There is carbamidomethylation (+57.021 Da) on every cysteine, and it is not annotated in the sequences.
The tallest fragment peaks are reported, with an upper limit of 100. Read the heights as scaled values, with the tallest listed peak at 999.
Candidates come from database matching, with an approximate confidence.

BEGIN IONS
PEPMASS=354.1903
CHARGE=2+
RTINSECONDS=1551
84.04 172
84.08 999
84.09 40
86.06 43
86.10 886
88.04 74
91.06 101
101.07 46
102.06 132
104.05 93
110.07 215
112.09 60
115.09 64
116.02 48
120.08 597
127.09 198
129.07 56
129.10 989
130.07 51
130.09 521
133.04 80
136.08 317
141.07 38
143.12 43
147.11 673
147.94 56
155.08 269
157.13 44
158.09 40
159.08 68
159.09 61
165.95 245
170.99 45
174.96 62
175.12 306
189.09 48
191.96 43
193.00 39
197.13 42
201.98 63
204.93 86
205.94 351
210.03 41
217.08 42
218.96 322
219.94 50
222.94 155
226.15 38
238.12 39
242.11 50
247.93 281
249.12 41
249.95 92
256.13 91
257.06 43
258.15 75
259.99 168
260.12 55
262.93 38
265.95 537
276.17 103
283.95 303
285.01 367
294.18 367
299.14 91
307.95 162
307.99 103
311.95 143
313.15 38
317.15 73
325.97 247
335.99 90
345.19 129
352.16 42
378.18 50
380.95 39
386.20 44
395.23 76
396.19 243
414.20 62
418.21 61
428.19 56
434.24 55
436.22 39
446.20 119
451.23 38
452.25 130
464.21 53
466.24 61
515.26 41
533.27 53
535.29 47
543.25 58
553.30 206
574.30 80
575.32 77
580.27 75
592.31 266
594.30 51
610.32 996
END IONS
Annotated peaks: y1+ +K 147.11 | y2+ +F 294.18 | y3+ +T 395.23 | y4+ +G 452.25 | y5+ +T 553.30 | y6+ +G 610.32 | b2+ +PG 155.08 | b3+ +T 256.13 | b4+ +G 313.15 | b5+ +T 414.20 | y1-H2O+ 129.10 | y1-NH3+ 130.09 | y2-H2O+ 276.17 | y4-H2O+ 434.24 | y5-H2O+ 535.29 | y6-H2O+ 592.31 | b3-H2O+ 238.12 | b5-H2O+ 396.19 | b6-H2O+ 543.25 | a2+ 127.09 | a5+ 386.20 | parent-H2O++ 345.19 | internal TGT-H2O 242.11 | internal TGT 260.12 | internal GTGT 317.15 | K-NH3 immonium 84.08 | F immonium 120.08
First choice: PGTGTFK (0.99)
Elemental formula: C32H50N8O10; Precursor mass error: +1.5 ppm; Bonds covered: 6 of 6; Neutral mass: 706.366 Da

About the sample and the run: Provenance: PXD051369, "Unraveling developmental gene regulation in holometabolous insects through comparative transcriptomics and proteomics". Species sampled: Bombyx mori. Sample details: material: whole animal; time: pupa, day 3 post-pupation; stage: pupa. Enzymatic digestion was performed using trypsin. Recorded with HCD fragmentation (instrument: Orbitrap Exploris 480).